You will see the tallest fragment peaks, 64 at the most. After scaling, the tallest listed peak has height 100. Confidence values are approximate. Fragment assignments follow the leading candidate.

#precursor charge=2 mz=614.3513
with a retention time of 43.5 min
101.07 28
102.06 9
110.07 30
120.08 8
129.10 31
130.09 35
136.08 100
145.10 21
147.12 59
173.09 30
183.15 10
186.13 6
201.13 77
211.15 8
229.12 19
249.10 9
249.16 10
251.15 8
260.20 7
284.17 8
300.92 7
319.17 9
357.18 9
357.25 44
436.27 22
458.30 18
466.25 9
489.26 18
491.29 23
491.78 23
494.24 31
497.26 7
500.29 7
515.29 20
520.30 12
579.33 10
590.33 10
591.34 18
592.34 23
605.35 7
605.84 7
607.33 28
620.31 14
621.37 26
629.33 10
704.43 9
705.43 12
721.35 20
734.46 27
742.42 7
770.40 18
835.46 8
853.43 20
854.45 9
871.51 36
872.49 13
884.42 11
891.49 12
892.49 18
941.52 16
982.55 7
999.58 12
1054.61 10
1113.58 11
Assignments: 136.08 = imm(Y), 201.13 = a2, 147.12 = y1, 357.25 = y3, 130.09 = y1-NH3, 494.24 = b4, 129.10 = y1-H2O, 110.07 = imm(H), 607.33 = b5, 101.07 = imm(Q), 734.46 = y6, 621.37 = y5, 491.78 = y8-NH3^2+, 491.29 = y8-H2O^2+, 853.43 = b7-H2O, 229.12 = b2, 458.30 = y4, 770.40 = b6, 999.58 = y8, 183.15 = PI-CO internal, 579.33 = a5, 466.25 = a4, 357.18 = b3, 211.15 = PI internal, 251.15 = HL internal, 605.84 = precursor-NH3^2+, 982.55 = y8-NH3, 500.29 = y8^2+, 260.20 = y2, 605.35 = precursor-H2O^2+
Putative IDs: {"DIQHLYTPIK": "99%"}
Mods: none
Precursor error: +18.0 ppm
Cleavages seen: 8 of 9
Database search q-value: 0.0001
Order taken from the database: D1-I2
Likely also present: ESEYTMGAWR [z=2] - 489.26 = y4, 620.31 = y5, 721.35 = y6, 884.42 = y7

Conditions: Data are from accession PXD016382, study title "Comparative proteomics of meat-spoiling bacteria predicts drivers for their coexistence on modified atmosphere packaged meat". Sample conditions: material: bacterial cells; medium: meat simulation medium; time: exponential growth phase. The proteins had been digested by trypsin. Instrument = Q Exactive HF-X; fragmentation = HCD.